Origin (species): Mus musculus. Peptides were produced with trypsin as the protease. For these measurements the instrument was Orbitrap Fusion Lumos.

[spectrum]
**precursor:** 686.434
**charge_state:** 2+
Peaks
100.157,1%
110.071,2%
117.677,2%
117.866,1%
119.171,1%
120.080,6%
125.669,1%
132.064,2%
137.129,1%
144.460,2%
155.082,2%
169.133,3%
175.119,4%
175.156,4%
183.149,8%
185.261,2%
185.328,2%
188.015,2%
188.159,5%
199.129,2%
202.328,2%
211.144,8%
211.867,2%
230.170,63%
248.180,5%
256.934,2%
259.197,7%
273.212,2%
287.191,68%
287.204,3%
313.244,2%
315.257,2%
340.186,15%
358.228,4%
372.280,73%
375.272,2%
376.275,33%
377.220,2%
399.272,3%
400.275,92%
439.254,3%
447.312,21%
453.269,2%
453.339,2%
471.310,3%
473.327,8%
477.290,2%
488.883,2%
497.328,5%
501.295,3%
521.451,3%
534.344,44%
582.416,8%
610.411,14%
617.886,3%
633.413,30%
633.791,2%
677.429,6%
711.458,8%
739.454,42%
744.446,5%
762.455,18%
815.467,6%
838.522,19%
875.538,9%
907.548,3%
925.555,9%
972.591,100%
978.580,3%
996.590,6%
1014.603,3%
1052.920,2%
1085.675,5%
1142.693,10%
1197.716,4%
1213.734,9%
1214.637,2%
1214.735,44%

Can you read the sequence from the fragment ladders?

The neutral mass is 1370.853 Da for the 2+ precursor at m/z 686.434.

We read the y series from the C-terminus, starting from water plus a proton (19.018):
y1 376.275: +357.257 = K(+229.16)
y2 447.312: +71.037 = A
y3 534.344: +87.032 = S
y4 633.413: +99.069 = V
y5 762.455: +129.042 = E
y6 875.538: +113.083 = L/I
y7 972.591: +97.053 = P
y8 1085.675: +113.084 = L/I
Gap from the last y ion to MH+: 286.19 = G with the terminal +229.16

Series: b; read from: N-terminus; start: a proton (1.007):
b1 287.191: +286.184 = G with the terminal +229.16
b2 400.275: +113.084 = L/I
b3 497.328: +97.053 = P
b4 610.411: +113.083 = L/I
b5 739.454: +129.043 = E
b6 838.522: +99.068 = V
b7 925.555: +87.033 = S
b8 996.590: +71.035 = A
Last b ion to MH+ minus water: 357.26 = K(+229.16)

The spectrum matches (tmt)-GLPLEVSAK(tmt), whose calculated mass is 1370.854 Da. The steps do not tell L from I, so the letters chosen there are not shown by the ladders.

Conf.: near certain
Annotated peaks: 376.275 [y1], 447.312 [y2], 534.344 [y3], 633.413 [y4], 762.455 [y5], 875.538 [y6], 972.591 [y7], 1085.675 [y8], 287.191 [b1], 400.275 [b2], 497.328 [b3], 610.411 [b4], 739.454 [b5], 838.522 [b6], 925.555 [b7], 996.590 [b8], 744.446 [y5-18], 907.548 [b7-18], 978.580 [b8-18], 259.197 [a1], 372.280 [a2], 582.416 [a4], 711.458 [a5], 677.429 [p-18^2], 183.149 [internal LP-28], 211.144 [internal LP], 340.186 [internal PLE], 439.254 [internal PLEV], 453.269 [internal LPLE], 230.170 [cleaved tag]